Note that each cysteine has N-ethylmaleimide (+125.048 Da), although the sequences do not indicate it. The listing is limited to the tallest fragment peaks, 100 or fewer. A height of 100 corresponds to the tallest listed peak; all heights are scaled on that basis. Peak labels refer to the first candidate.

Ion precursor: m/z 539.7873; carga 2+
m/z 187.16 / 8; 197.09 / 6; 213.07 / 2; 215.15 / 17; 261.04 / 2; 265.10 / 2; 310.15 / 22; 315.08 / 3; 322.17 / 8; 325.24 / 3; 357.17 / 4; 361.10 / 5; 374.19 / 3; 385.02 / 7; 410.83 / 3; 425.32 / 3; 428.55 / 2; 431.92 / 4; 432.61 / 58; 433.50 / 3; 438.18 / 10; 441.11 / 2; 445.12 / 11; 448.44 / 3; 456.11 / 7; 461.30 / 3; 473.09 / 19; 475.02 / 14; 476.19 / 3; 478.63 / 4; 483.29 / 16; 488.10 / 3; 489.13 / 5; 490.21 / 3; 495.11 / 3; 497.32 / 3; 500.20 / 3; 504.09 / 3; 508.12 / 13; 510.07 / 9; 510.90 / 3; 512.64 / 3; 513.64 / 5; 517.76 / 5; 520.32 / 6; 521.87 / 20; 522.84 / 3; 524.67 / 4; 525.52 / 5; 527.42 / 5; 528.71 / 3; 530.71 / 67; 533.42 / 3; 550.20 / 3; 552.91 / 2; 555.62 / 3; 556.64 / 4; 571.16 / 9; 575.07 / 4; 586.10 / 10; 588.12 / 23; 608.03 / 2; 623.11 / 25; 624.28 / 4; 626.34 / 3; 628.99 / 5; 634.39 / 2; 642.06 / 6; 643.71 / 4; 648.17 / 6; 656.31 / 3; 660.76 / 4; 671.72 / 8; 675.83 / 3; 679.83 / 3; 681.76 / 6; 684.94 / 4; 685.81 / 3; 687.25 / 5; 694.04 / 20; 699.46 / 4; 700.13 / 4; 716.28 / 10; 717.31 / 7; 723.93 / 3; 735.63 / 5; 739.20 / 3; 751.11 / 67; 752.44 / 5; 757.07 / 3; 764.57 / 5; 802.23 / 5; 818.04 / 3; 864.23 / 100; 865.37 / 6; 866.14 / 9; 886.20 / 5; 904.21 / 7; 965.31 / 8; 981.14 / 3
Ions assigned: y(2) = 322.17, y(3) = 508.12, y(4) = 623.11, y(5) = 694.04, y(6) = 751.11, y(7) = 864.23, y(7) 2+ = 432.61, y(8) = 965.31, y(8) 2+ = 483.29, b(2) = 215.15, b(4) = 385.02, b(5) = 456.11, b(6) = 571.16, b(8) = 904.21, b(3)-H2O = 310.15, b(5)-H2O = 438.18, b(7)-H2O = 739.20, a(2) = 187.16, prec-H2O 2+ = 530.71, y(4) isotope = 624.28, y(7) isotope = 865.37
Sequence: LTLGADWFR (99%)
PTMs: none; Calculated mass: 1077.5607 Da; Precursor error: -0.6 ppm; Matched intensity: 55%; Bonds covered: 8 of 8; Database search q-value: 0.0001; Observed mass: 1077.560 Da; Residues whose order the peaks leave open: none

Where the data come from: Protease used: trypsin. Measured on Orbitrap Fusion Lumos (CID). MS2 resolution: low (0.5 m/z tolerance).